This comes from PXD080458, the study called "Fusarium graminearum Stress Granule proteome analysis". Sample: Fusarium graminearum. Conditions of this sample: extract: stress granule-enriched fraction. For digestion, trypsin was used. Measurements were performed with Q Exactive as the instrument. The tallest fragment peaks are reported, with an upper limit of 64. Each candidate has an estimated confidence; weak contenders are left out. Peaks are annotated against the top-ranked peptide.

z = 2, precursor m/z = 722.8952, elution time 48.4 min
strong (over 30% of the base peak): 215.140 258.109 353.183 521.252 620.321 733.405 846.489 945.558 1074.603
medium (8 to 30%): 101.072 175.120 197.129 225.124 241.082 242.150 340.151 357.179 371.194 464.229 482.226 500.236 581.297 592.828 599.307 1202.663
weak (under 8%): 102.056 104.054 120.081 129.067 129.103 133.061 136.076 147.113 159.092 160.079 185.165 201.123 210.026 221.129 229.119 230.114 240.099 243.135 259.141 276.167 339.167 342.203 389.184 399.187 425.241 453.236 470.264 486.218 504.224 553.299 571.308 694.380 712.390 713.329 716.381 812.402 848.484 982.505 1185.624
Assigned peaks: 175.120: y1 +R; 276.167: y2 +T; 464.229: y4 +GM; 521.252: y5 +G; 620.321: y6 +V; 733.405: y7 +L; 846.489: y8 +I; 945.558: y9 +V; 1074.603: y10 +E; 1202.663: y11 +Q; 243.135: b2 +EI; 371.194: b3 +Q; 500.236: b4 +E; 599.307: b5 +V; 712.390: b6 +I; 259.141: y2-NH3; 504.224: y5-NH3; 716.381: y7-NH3; 1185.624: y11-NH3; 592.828: y11-H2O++; 225.124: b2-H2O; 353.183: b3-H2O; 482.226: b4-H2O; 581.297: b5-H2O; 694.380: b6-H2O; 102.056: a1; 215.140: a2; 571.308: a5; 201.123: internal EV-CO; 229.119: internal EV; 230.114: internal QE-CO; 240.099: internal QE-H2O; 242.150: internal IQ; 258.109: internal QE; 339.167: internal QEV-H2O; 342.203: internal EVI; 357.179: internal QEV; 470.264: internal IQEV; 101.072: imm. Q; 104.054: imm. M
Ranked matches:
  EIQEVILVGGMTR - confident
Precursor error: +0.2 ppm | Bonds covered: 10 of 12 | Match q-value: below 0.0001 | Protein's organism: Gibberella zeae | Precursor neutral mass: 1443.776 Da